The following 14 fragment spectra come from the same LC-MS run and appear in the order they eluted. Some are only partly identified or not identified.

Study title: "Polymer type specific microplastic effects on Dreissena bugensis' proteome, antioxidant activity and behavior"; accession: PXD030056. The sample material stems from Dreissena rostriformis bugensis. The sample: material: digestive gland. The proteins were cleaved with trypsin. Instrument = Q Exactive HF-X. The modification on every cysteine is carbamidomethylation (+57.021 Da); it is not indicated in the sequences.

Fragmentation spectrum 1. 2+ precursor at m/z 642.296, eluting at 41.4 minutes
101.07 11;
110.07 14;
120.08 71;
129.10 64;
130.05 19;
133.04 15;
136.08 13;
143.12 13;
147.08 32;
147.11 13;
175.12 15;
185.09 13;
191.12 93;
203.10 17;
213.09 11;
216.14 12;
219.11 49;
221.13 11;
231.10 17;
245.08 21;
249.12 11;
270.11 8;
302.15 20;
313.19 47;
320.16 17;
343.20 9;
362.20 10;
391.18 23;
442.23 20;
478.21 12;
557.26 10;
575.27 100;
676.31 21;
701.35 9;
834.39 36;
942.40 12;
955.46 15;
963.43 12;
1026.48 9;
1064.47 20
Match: AFTEGTTPSKED selected as M+1, 0.99
Protein match: Vacuolar ATPase assembly integral membrane protein VMA21 homolog (DPMN_116729, A0A9D4KNL5)
Matched peaks:
101.07 11 (?);
110.07 14 (?);
120.08 71 (imm. F);
129.10 64 (?);
130.05 19 (?);
133.04 15 (?);
136.08 13 (?);
143.12 13 (?);
147.08 32 (?);
147.11 13 (?);
175.12 15 (?);
185.09 13 (PS internal);
191.12 93 (a2);
203.10 17 (TT internal);
213.09 11 (?);
216.14 12 (SK internal);
219.11 49 (b2);
221.13 11 (FT-CO internal);
231.10 17 (?);
245.08 21 (y2-H2O);
249.12 11 (FT internal);
270.11 8 (?);
302.15 20 (b3-H2O);
313.19 47 (PSK internal);
320.16 17 (b3);
343.20 9 (?);
362.20 10 (?);
391.18 23 (y3);
442.23 20 (PSKE internal);
478.21 12 (y4);
557.26 10 (y5-H2O);
575.27 100 (y5);
676.31 21 (y6);
701.35 9 (?);
834.39 36 (y8);
942.40 12 (?);
955.46 15 (?);
963.43 12 (y9);
1026.48 9 (?);
1064.47 20 (y10)

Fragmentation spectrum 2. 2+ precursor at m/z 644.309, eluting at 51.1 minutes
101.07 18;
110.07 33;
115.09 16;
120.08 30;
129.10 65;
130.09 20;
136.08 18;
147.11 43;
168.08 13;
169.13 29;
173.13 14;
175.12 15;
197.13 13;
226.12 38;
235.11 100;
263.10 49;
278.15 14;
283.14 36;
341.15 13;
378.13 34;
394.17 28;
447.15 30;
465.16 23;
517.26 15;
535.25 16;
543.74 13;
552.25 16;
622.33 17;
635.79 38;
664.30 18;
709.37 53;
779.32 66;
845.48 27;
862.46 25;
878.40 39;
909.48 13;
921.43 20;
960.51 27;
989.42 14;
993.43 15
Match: DFDSISATM(+15.99)RK selected as M+1, 0.99
Protein match: Sorting nexin-2 (DPMN_100729, A0A9D4LGF3)
Matched peaks:
101.07 18 (?);
110.07 33 (?);
115.09 16 (?);
120.08 30 (imm. F);
129.10 65 (y1-H2O);
130.09 20 (y1-NH3);
136.08 18 (?);
147.11 43 (y1);
168.08 13 (?);
169.13 29 (?);
173.13 14 (?);
175.12 15 (?);
197.13 13 (?);
226.12 38 (?);
235.11 100 (a2);
263.10 49 (b2);
278.15 14 (?);
283.14 36 (?);
341.15 13 (?);
378.13 34 (b3);
394.17 28 (?);
447.15 30 (b4-H2O);
465.16 23 (b4);
517.26 15 (?);
535.25 16 (?);
543.74 13 (?);
552.25 16 (?);
622.33 17 (y5);
635.79 38 (?);
664.30 18 (?);
709.37 53 (y6);
779.32 66 (?);
845.48 27 (y8-CH4SO);
862.46 25 (?);
878.40 39 (?);
909.48 13 (y8);
921.43 20 (?);
960.51 27 (y9-CH4SO);
989.42 14 (?);
993.43 15 (?)

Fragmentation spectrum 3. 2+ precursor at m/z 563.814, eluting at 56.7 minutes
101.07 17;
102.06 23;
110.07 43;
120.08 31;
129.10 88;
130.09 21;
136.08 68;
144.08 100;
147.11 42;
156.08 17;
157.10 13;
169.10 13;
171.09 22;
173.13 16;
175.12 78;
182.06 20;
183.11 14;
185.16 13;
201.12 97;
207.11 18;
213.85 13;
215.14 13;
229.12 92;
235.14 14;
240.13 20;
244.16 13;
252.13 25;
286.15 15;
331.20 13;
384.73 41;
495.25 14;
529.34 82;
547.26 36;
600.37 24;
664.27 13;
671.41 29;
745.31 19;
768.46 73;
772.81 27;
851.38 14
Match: VEEPAAPATLK selected as M+1, 0.99
Protein match: Poly [ADP-ribose] polymerase (DPMN_005430, A0A9D4RUI0)
Matched peaks:
101.07 17 (?);
102.06 23 (imm. E);
110.07 43 (?);
120.08 31 (?);
129.10 88 (y1-H2O);
130.09 21 (y1-NH3);
136.08 68 (?);
144.08 100 (?);
147.11 42 (y1);
156.08 17 (?);
157.10 13 (?);
169.10 13 (?);
171.09 22 (?);
173.13 16 (?);
175.12 78 (?);
182.06 20 (?);
183.11 14 (?);
185.16 13 (?);
201.12 97 (a2);
207.11 18 (?);
213.85 13 (?);
215.14 13 (?);
229.12 92 (b2);
235.14 14 (?);
240.13 20 (PAA internal);
244.16 13 (?);
252.13 25 (?);
286.15 15 (?);
331.20 13 (?);
384.73 41 (y8++);
495.25 14 (?);
529.34 82 (y5);
547.26 36 (?);
600.37 24 (y6);
664.27 13 (?);
671.41 29 (y7);
745.31 19 (?);
768.46 73 (y8);
772.81 27 (?);
851.38 14 (?)

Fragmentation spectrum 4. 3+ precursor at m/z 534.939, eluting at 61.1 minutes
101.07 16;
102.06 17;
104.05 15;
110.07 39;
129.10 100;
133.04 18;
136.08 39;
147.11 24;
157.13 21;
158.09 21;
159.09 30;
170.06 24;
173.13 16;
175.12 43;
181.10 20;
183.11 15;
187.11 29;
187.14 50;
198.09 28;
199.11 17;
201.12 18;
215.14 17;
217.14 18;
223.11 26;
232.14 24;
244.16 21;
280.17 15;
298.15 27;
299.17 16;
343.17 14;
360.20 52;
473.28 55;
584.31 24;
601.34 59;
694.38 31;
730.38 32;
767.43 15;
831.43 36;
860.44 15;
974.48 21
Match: no peptide assigned

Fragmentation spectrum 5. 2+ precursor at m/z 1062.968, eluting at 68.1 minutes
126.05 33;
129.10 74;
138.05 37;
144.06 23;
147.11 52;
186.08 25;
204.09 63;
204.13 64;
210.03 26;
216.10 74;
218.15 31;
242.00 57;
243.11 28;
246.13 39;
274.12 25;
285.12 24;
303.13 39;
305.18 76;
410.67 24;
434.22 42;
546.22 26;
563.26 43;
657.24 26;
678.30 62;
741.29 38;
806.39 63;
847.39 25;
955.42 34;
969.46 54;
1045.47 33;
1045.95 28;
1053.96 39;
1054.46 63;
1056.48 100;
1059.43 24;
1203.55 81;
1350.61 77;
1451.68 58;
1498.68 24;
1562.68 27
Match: CLESHNMGQLDTETASMAK selected as M+2, 0.60 / anything else, 0.40
Matched peaks:
126.05 33 (?);
129.10 74 (y1-H2O);
138.05 37 (?);
144.06 23 (?);
147.11 52 (y1);
186.08 25 (?);
204.09 63 (?);
204.13 64 (?);
210.03 26 (?);
216.10 74 (?);
218.15 31 (y2);
242.00 57 (?);
243.11 28 (?);
246.13 39 (a2);
274.12 25 (b2);
285.12 24 (?);
303.13 39 (?);
305.18 76 (?);
410.67 24 (?);
434.22 42 (?);
546.22 26 (?);
563.26 43 (?);
657.24 26 (?);
678.30 62 (?);
741.29 38 (b6);
806.39 63 (?);
847.39 25 (?);
955.42 34 (?);
969.46 54 (?);
1045.47 33 (?);
1045.95 28 (?);
1053.96 39 (?);
1054.46 63 (?);
1056.48 100 (?);
1059.43 24 (?);
1203.55 81 (?);
1350.61 77 (?);
1451.68 58 (?);
1498.68 24 (?);
1562.68 27 (?)

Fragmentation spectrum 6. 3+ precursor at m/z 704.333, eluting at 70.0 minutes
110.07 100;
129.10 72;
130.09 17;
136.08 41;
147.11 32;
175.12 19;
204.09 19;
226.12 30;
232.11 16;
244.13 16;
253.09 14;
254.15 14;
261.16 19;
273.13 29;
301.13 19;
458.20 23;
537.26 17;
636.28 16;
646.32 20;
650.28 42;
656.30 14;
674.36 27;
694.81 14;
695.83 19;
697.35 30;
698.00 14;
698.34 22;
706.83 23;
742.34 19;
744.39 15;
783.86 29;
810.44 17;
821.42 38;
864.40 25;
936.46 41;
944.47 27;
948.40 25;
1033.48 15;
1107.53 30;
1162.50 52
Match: EGRDPTYEVDHLATYTNK selected as M+2, 0.99
Protein match: SH3 domain-containing protein (DPMN_053680, A0A9D4HP23)
Matched peaks:
110.07 100 (imm. H);
129.10 72 (y1-H2O);
130.09 17 (y1-NH3);
136.08 41 (imm. Y);
147.11 32 (y1);
175.12 19 (?);
204.09 19 (?);
226.12 30 (?);
232.11 16 (?);
244.13 16 (y2-NH3);
253.09 14 (DH internal);
254.15 14 (?);
261.16 19 (y2);
273.13 29 (?);
301.13 19 (?);
458.20 23 (b4);
537.26 17 (?);
636.28 16 (?);
646.32 20 (?);
650.28 42 (b11++);
656.30 14 (b6);
674.36 27 (?);
694.81 14 (?);
695.83 19 (?);
697.35 30 (y6);
698.00 14 (parent-NH3+++);
698.34 22 (parent-NH3+++ M+1);
706.83 23 (b12++);
742.34 19 (b13++);
744.39 15 (?);
783.86 29 (b14-H2O++);
810.44 17 (y7);
821.42 38 (?);
864.40 25 (?);
936.46 41 (?);
944.47 27 (?);
948.40 25 (b8);
1033.48 15 (?);
1107.53 30 (?);
1162.50 52 (b10)

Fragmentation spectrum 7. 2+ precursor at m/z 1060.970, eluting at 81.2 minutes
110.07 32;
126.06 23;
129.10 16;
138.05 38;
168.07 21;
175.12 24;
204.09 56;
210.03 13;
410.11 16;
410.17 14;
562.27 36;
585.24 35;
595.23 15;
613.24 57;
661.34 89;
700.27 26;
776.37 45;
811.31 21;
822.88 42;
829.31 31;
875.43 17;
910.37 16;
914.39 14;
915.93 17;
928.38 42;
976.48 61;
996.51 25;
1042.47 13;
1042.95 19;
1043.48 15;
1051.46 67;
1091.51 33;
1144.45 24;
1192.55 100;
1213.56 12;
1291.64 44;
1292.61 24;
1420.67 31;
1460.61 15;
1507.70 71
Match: GTMGEHSEVTDTVDVSNWR selected as M+1, 0.99
Matched peaks:
110.07 32 (imm. H);
126.06 23 (?);
129.10 16 (?);
138.05 38 (?);
168.07 21 (?);
175.12 24 (y1);
204.09 56 (?);
210.03 13 (?);
410.11 16 (?);
410.17 14 (?);
562.27 36 (y4);
585.24 35 (a6);
595.23 15 (b6-H2O);
613.24 57 (b6);
661.34 89 (y5);
700.27 26 (b7);
776.37 45 (y6);
811.31 21 (b8-H2O);
822.88 42 (y14++);
829.31 31 (b8);
875.43 17 (y7);
910.37 16 (b9-H2O);
914.39 14 (?);
915.93 17 (y16++);
928.38 42 (b9);
976.48 61 (y8);
996.51 25 (?);
1042.47 13 (?);
1042.95 19 (?);
1043.48 15 (?);
1051.46 67 (parent-H2O++);
1091.51 33 (y9);
1144.45 24 (b11);
1192.55 100 (y10);
1213.56 12 (?);
1291.64 44 (y11);
1292.61 24 (?);
1420.67 31 (y12);
1460.61 15 (?);
1507.70 71 (y13)

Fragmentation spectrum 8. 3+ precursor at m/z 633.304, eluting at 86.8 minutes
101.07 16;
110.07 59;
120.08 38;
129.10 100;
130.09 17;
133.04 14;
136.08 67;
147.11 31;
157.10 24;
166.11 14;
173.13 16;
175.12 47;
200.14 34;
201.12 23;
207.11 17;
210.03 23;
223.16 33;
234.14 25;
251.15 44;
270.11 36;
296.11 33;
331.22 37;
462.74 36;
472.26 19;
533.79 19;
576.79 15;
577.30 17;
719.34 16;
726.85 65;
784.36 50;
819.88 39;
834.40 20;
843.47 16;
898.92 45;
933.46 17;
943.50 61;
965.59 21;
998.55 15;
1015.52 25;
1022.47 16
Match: VGTADGNEIDTMFVDRR selected as M+2, 0.99
Matched peaks:
101.07 16 (?);
110.07 59 (?);
120.08 38 (imm. F);
129.10 100 (a2);
130.09 17 (?);
133.04 14 (?);
136.08 67 (?);
147.11 31 (?);
157.10 24 (b2);
166.11 14 (y2++);
173.13 16 (?);
175.12 47 (y1);
200.14 34 (?);
201.12 23 (?);
207.11 17 (?);
210.03 23 (?);
223.16 33 (?);
234.14 25 (?);
251.15 44 (?);
270.11 36 (?);
296.11 33 (?);
331.22 37 (y2);
462.74 36 (y7++);
472.26 19 (?);
533.79 19 (?);
576.79 15 (y9++);
577.30 17 (?);
719.34 16 (?);
726.85 65 (y12++);
784.36 50 (y13++);
819.88 39 (y14++);
834.40 20 (?);
843.47 16 (?);
898.92 45 (y16++);
933.46 17 (?);
943.50 61 (?);
965.59 21 (?);
998.55 15 (?);
1015.52 25 (?);
1022.47 16 (y8-NH3)

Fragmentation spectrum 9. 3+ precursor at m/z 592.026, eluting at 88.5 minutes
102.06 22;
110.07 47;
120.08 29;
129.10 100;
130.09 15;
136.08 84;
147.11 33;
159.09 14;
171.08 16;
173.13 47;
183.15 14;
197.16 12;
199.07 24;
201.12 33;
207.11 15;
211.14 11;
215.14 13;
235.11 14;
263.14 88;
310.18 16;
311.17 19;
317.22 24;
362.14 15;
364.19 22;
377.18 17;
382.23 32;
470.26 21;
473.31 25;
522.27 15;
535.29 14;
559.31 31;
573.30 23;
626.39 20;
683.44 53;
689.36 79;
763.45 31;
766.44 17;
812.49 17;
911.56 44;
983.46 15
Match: KIGLVDHVVEPIGVGIK selected as M+1, 0.99
Matched peaks:
102.06 22 (imm. E);
110.07 47 (imm. H);
120.08 29 (?);
129.10 100 (y1-H2O);
130.09 15 (y1-NH3);
136.08 84 (?);
147.11 33 (y1);
159.09 14 (?);
171.08 16 (?);
173.13 47 (?);
183.15 14 (?);
197.16 12 (?);
199.07 24 (?);
201.12 33 (?);
207.11 15 (?);
211.14 11 (?);
215.14 13 (?);
235.11 14 (?);
263.14 88 (?);
310.18 16 (?);
311.17 19 (?);
317.22 24 (y3);
362.14 15 (?);
364.19 22 (?);
377.18 17 (?);
382.23 32 (b7++);
470.26 21 (?);
473.31 25 (y5);
522.27 15 (?);
535.29 14 (?);
559.31 31 (?);
573.30 23 (?);
626.39 20 (b6);
683.44 53 (y7);
689.36 79 (?);
763.45 31 (b7);
766.44 17 (y15++);
812.49 17 (y8);
911.56 44 (y9);
983.46 15 (?)

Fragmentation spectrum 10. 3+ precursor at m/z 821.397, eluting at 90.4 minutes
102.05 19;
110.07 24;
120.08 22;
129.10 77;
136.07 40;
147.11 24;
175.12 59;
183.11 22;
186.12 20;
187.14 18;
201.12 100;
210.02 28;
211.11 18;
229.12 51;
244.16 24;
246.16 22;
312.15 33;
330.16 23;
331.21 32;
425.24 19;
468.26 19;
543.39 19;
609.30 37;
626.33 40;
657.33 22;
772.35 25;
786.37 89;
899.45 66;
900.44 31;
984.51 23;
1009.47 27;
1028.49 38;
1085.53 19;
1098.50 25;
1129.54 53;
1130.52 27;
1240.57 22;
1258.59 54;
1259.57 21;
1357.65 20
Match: EVTIGKVDCTVETELCSAHGVR selected as M+2, 0.99
Protein match: Thioredoxin domain-containing protein (DPMN_183120, A0A9D4DIH0)
Matched peaks:
102.05 19 (a1);
110.07 24 (imm. H);
120.08 22 (?);
129.10 77 (?);
136.07 40 (?);
147.11 24 (?);
175.12 59 (y1);
183.11 22 (?);
186.12 20 (GK internal);
187.14 18 (?);
201.12 100 (a2);
210.02 28 (?);
211.11 18 (b2-H2O);
229.12 51 (b2);
244.16 24 (?);
246.16 22 (?);
312.15 33 (b3-H2O);
330.16 23 (b3);
331.21 32 (y3);
425.24 19 (b4-H2O);
468.26 19 (y4);
543.39 19 (?);
609.30 37 (?);
626.33 40 (y6);
657.33 22 (b12-H2O++);
772.35 25 (?);
786.37 89 (y7);
899.45 66 (y8);
900.44 31 (?);
984.51 23 (?);
1009.47 27 (y18++);
1028.49 38 (y9);
1085.53 19 (b10-H2O);
1098.50 25 (?);
1129.54 53 (y10);
1130.52 27 (?);
1240.57 22 (y11-H2O);
1258.59 54 (y11);
1259.57 21 (?);
1357.65 20 (y12)

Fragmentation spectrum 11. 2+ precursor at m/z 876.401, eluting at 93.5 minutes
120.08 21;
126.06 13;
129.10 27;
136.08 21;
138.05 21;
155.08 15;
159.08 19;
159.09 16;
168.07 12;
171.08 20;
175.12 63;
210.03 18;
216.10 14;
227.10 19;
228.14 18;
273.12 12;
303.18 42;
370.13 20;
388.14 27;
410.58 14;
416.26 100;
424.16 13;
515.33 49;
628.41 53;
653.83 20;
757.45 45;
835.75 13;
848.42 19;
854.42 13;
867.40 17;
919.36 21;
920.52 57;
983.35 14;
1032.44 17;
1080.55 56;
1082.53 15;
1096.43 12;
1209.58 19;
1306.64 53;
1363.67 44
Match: TGGGDGPECYELVLQR selected as M+1, 0.90
Protein match: VWFA domain-containing protein (DPMN_118702, A0A9D4GNK6)
Matched peaks:
120.08 21 (?);
126.06 13 (?);
129.10 27 (?);
136.08 21 (imm. Y);
138.05 21 (?);
155.08 15 (GP internal);
159.08 19 (b2);
159.09 16 (?);
168.07 12 (?);
171.08 20 (?);
175.12 63 (y1);
210.03 18 (?);
216.10 14 (b3);
227.10 19 (PE internal);
228.14 18 (?);
273.12 12 (b4);
303.18 42 (y2);
370.13 20 (b5-H2O);
388.14 27 (b5);
410.58 14 (?);
416.26 100 (y3);
424.16 13 (?);
515.33 49 (y4);
628.41 53 (y5);
653.83 20 (y10++);
757.45 45 (y6);
835.75 13 (?);
848.42 19 (?);
854.42 13 (?);
867.40 17 (parent-NH3++);
919.36 21 (?);
920.52 57 (y7);
983.35 14 (?);
1032.44 17 (?);
1080.55 56 (y8);
1082.53 15 (?);
1096.43 12 (?);
1209.58 19 (y9);
1306.64 53 (y10);
1363.67 44 (y11)

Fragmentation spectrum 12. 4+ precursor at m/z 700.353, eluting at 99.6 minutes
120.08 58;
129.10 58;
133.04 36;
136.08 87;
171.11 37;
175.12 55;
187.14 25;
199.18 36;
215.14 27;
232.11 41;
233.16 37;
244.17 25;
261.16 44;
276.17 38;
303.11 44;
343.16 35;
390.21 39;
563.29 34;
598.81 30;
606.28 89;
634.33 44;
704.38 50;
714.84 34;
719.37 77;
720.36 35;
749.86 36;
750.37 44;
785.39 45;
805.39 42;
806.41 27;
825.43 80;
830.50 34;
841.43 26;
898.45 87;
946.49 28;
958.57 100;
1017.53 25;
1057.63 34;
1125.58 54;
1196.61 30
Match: VAMKHPAAVTTCNLDLENLITDTNR selected as M+1, 0.85 / anything else, 0.15
Protein match: Coatomer subunit gamma (DPMN_129937, A0A9D4JYQ5)
Matched peaks:
120.08 58 (?);
129.10 58 (?);
133.04 36 (imm. C(cam));
136.08 87 (?);
171.11 37 (b2);
175.12 55 (y1);
187.14 25 (?);
199.18 36 (?);
215.14 27 (?);
232.11 41 (?);
233.16 37 (?);
244.17 25 (?);
261.16 44 (?);
276.17 38 (?);
303.11 44 (?);
343.16 35 (NLD internal);
390.21 39 (y3);
563.29 34 (?);
598.81 30 (?);
606.28 89 (y5);
634.33 44 (?);
704.38 50 (?);
714.84 34 (?);
719.37 77 (y6);
720.36 35 (?);
749.86 36 (?);
750.37 44 (?);
785.39 45 (?);
805.39 42 (b15++);
806.41 27 (?);
825.43 80 (?);
830.50 34 (?);
841.43 26 (?);
898.45 87 (?);
946.49 28 (y8);
958.57 100 (?);
1017.53 25 (?);
1057.63 34 (?);
1125.58 54 (?);
1196.61 30 (?)

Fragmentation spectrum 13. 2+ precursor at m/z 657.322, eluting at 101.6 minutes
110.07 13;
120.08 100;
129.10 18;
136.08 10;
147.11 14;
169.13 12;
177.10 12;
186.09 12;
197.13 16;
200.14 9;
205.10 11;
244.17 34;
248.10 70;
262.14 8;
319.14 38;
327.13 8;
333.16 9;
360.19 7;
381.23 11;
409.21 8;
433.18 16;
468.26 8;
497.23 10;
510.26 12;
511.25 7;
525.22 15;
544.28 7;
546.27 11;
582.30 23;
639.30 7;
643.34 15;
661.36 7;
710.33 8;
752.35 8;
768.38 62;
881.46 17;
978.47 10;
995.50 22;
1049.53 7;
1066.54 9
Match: (+43.01)-GFANIWNSHPK, 0.90
Protein match: Small ribosomal subunit protein uS14 (DPMN_088642, A0A9D4KWK6)
Matched peaks:
110.07 13 (imm. H);
120.08 100 (imm. F);
129.10 18 (y1-H2O);
136.08 10 (?);
147.11 14 (y1);
169.13 12 (?);
177.10 12 (?);
186.09 12 (AN internal);
197.13 16 (?);
200.14 9 (?);
205.10 11 (?);
244.17 34 (y2);
248.10 70 (b2);
262.14 8 (?);
319.14 38 (b3);
327.13 8 (?);
333.16 9 (FAN internal);
360.19 7 (?);
381.23 11 (y3);
409.21 8 (?);
433.18 16 (b4);
468.26 8 (y4);
497.23 10 (?);
510.26 12 (?);
511.25 7 (?);
525.22 15 (WNSH internal);
544.28 7 (?);
546.27 11 (b5);
582.30 23 (y5);
639.30 7 (?);
643.34 15 (?);
661.36 7 (?);
710.33 8 (?);
752.35 8 (?);
768.38 62 (y6);
881.46 17 (y7);
978.47 10 (y8-NH3);
995.50 22 (y8);
1049.53 7 (?);
1066.54 9 (y9)

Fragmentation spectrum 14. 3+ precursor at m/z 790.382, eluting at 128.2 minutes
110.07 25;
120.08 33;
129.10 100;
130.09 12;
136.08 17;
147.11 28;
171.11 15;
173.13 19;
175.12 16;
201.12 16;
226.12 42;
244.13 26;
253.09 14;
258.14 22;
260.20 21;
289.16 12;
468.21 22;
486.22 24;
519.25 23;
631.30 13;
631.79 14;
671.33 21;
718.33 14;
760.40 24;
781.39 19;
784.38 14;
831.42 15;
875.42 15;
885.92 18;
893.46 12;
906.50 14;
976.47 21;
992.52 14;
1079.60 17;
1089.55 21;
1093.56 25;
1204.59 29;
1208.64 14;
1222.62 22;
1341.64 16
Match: ENKNLADEIHDLTDQLTEGGR selected as M+1, 0.85 / anything else, 0.15
Matched peaks:
110.07 25 (imm. H);
120.08 33 (?);
129.10 100 (?);
130.09 12 (?);
136.08 17 (?);
147.11 28 (?);
171.11 15 (?);
173.13 19 (?);
175.12 16 (y1);
201.12 16 (?);
226.12 42 (?);
244.13 26 (?);
253.09 14 (?);
258.14 22 (?);
260.20 21 (?);
289.16 12 (y3);
468.21 22 (?);
486.22 24 (?);
519.25 23 (y5);
631.30 13 (b11-H2O++);
631.79 14 (b11-NH3++);
671.33 21 (y12++);
718.33 14 (?);
760.40 24 (y7);
781.39 19 (?);
784.38 14 (parent-NH3+++);
831.42 15 (?);
875.42 15 (y8);
885.92 18 (?);
893.46 12 (?);
906.50 14 (?);
976.47 21 (y9);
992.52 14 (?);
1079.60 17 (?);
1089.55 21 (y10);
1093.56 25 (?);
1204.59 29 (y11);
1208.64 14 (?);
1222.62 22 (?);
1341.64 16 (y12)